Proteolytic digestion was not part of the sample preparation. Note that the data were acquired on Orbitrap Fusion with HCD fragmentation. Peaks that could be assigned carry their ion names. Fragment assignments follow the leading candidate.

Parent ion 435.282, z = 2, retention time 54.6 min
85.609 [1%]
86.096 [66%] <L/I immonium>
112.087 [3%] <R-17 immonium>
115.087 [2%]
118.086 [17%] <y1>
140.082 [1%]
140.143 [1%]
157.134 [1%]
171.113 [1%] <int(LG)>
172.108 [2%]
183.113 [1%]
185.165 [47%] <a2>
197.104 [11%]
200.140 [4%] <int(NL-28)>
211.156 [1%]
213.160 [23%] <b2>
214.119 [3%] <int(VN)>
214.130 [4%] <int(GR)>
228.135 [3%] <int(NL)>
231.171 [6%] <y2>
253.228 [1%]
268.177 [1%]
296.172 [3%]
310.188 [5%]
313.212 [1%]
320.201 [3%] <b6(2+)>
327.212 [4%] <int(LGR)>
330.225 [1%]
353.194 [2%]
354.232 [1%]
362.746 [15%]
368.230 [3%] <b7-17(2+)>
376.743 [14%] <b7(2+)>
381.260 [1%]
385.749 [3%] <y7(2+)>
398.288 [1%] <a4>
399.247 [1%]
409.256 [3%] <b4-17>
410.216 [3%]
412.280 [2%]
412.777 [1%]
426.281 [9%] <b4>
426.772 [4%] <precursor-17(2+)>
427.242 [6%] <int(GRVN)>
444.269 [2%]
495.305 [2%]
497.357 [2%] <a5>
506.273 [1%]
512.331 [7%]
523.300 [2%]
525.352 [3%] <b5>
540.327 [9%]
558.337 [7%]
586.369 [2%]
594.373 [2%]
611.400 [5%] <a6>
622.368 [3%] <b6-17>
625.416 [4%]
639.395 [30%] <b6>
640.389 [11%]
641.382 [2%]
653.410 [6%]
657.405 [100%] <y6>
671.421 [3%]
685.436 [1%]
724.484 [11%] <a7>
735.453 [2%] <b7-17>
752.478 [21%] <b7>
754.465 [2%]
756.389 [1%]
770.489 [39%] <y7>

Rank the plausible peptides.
{"VLGRVNLV": 0.99}

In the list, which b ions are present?
b2, b4, b5, b6 and b7.

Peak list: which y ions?
y1, y2, y6 and y7.

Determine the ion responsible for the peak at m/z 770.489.
It is y7 at m/z 770.489: the last 7 residues (LGRVNLV), charge 1+.